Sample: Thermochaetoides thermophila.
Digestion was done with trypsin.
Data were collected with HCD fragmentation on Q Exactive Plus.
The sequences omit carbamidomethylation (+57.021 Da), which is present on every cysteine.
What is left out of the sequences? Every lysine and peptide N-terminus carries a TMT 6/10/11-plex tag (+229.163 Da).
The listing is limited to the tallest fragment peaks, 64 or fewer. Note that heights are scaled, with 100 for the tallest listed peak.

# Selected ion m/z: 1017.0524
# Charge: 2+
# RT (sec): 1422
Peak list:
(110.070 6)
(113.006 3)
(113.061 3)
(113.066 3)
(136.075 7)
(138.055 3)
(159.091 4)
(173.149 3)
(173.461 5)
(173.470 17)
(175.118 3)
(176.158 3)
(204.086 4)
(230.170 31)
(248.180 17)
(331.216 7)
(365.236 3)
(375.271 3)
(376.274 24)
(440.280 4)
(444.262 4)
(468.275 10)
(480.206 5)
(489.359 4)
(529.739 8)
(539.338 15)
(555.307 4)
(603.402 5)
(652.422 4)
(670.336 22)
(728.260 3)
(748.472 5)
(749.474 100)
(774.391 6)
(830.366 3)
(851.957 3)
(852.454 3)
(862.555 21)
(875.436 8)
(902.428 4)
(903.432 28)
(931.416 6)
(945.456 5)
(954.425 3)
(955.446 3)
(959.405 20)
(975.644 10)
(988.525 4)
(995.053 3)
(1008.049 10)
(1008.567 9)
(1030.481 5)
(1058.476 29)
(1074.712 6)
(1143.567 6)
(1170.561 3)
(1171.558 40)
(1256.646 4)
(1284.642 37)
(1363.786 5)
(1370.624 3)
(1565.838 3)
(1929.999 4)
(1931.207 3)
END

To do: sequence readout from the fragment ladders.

Precursor at m/z 1017.0524 and 2+, hence neutral mass 2032.090 Da.

y series read C-terminus first; origin at water plus a proton (19.018):
y1 376.274: +357.256 = K(+229.16)
y2 539.338: +163.064 = Y
y3 652.422: +113.084 = L/I
y4 749.474: +97.052 = P
y5 862.555: +113.081 = L/I
y6 975.644: +113.089 = L/I
y7 1074.712: +99.068 = V
y9 1363.786: +289.074 = a gap that could be C(+57.02) + E
y11 1565.838: +202.052 = a gap that could be D + S
The gap from the last y ion to the whole peptide (MH+) is 467.26, which corresponds to a gap that could be H + T, after taking off the terminal +229.16

b ladder (N-terminus first), start = proton (1.007):
b1 331.216: +330.209 = T with the terminal +229.16
b2 468.275: +137.059 = H
b3 555.307: +87.032 = S
b4 670.336: +115.029 = D
b5 830.366: +160.030 = C(+57.02)
b6 959.405: +129.039 = E
b7 1058.476: +99.071 = V
b8 1171.558: +113.082 = L/I
b9 1284.642: +113.084 = L/I

The matching sequence is THSDCEVIIPLYK, which has a calculated mass of 2032.107 Da. The masses do not tell L from I, so that choice is not read from the ladders.

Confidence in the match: good
Peak labels:
imm H 110.070
imm Y 136.075
intact tag 230.170
b1 331.216
y1 376.274
a2 440.280
b2 468.275
b6^2 480.206
b7^2 529.739
y2 539.338
b3 555.307
y3 652.422
b4 670.336
y4 749.474
b5 830.366
y12^2 851.957
y12^2 M+1 852.454
y5 862.555
a6 931.416
b6 959.405
y6 975.644
prec-H2O^2 1008.049
a7 1030.481
b7 1058.476
y7 1074.712
a8 1143.567
b8 1171.558
a9 1256.646
b9 1284.642
y9 1363.786
y11 1565.838